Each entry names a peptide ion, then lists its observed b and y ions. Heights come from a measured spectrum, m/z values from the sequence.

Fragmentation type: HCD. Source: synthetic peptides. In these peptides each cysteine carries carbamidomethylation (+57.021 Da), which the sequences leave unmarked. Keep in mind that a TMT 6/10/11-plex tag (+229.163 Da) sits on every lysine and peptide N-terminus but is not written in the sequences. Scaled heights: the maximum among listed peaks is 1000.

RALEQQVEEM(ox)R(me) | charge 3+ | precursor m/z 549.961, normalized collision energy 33
189.13	170 y1
193.64	20 b1++
229.16	30 b2++
336.17	240 y2
350.22	350 b4++
414.25	210 b5++
465.21	80 y3
478.28	480 b6++
527.81	300 b7++
592.34	480 b8++
594.26	190 y4
656.86	1000 b9++
693.32	110 y5
699.44	20 b4
730.37	120 b10++
821.38	50 y6
827.49	40 b5
949.44	40 y7
955.55	50 b6

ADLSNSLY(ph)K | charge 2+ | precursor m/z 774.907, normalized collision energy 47
301.21	200 b1
376.28	230 y1
416.23	1000 b2
529.32	150 b3
616.35	120 b4
619.31	90 y2
730.39	130 b5
732.39	30 y3
817.43	110 b6
819.42	30 y4
930.51	30 b7
933.46	10 y5
1020.50	20 y6
1133.58	20 y7

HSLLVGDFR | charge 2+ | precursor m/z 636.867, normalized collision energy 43
175.12	250 y1
322.19	1000 y2
367.23	140 b1
454.26	180 b2
567.35	190 b3
593.30	10 y5
680.43	110 b4
706.39	20 y6
779.50	20 b5
819.47	20 y7
906.50	60 y8
951.55	40 b7

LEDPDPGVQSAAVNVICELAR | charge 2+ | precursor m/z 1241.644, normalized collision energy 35
175.12	60 y1
246.16	10 y2
343.25	120 b1
359.24	40 y3
472.30	150 b2
488.28	10 y4
587.32	1000 b3
648.31	40 y5
684.38	20 b4
761.40	40 y6
799.40	740 b5
842.45	20 y16++
860.47	30 y7
953.48	40 b7
974.51	60 y8
1052.55	60 b8
1073.58	40 y9
1144.61	50 y10
1180.60	30 b9
1215.65	40 y11
1267.64	20 b10
1302.68	80 y12
1338.67	20 b11
1409.71	30 b12
1430.74	90 y13
1508.78	20 b13
1529.81	20 y14
1586.83	20 y15
1622.82	10 b14
1683.88	820 y16
1798.91	10 y17
1895.96	240 y18